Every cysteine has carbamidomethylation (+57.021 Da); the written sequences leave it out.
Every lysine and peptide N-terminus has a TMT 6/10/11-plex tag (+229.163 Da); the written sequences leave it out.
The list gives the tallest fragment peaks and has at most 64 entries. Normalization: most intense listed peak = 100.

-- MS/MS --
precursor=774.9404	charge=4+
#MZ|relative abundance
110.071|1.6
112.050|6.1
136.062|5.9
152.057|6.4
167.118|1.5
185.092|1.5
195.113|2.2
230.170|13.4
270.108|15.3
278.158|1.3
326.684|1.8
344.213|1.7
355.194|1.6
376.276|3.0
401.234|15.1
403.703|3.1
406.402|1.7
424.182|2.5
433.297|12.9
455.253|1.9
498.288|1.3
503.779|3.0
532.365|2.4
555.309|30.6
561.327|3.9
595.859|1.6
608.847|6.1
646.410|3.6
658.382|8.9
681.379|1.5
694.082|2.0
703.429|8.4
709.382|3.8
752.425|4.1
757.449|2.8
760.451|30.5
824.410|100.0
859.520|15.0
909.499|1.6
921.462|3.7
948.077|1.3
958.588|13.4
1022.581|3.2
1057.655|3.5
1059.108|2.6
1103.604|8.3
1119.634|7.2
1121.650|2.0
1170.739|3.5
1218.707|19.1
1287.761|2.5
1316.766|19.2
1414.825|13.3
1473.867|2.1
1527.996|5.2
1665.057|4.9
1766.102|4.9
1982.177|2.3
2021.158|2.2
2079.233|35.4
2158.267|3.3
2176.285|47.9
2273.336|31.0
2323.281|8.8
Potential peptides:
  GGGPGPGDPPPSETHKLVVVGGGGVGK, 99%
Precursor error: -0.4 ppm
Share of listed intensity explained: 74%
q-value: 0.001
Source protein: Ras-related protein R-Ras (RRAS, P10301)
Observed mass: 3095.732 Da
Order not shown by the fragments: G1-G2, P6-G7
Ions assigned: 376.276 y1; 433.297 y2; 532.365 y3; 646.410 y5; 703.429 y6; 760.451 y7; 859.520 y8; 958.588 y9; 1057.655 y10; 1170.739 y11; 1527.996 y12; 1665.057 y13; 1766.102 y14; 948.077 y15^2; 1982.177 y16; 2079.233 y17; 2176.285 y18; 2273.336 y19; 344.213 b2; 401.234 b3; 498.288 b4; 555.309 b5; 709.382 b7; 824.410 b8; 921.462 b9; 2158.267 y18-H2O; 167.118 internal PP-CO; 185.092 internal PS; 195.113 internal PP; 270.108 internal PGD; 424.182 internal PGPGD; 909.499 internal PSETHK; 110.071 imm(H); 230.170 cleaved tag

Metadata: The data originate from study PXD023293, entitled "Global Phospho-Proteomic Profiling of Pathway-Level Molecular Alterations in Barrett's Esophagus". In terms of species, the sample is from Homo sapiens. Sample details: material: esophageal biopsy; multiplexed: Barrett's esophagus, paired adjacent normal and non-Barrett's control biopsies. The peptides result from digestion with trypsin. Spectrometer: Q Exactive HF-X. Fragment peaks have been charge-reduced to 1+ wherever their charge could be determined.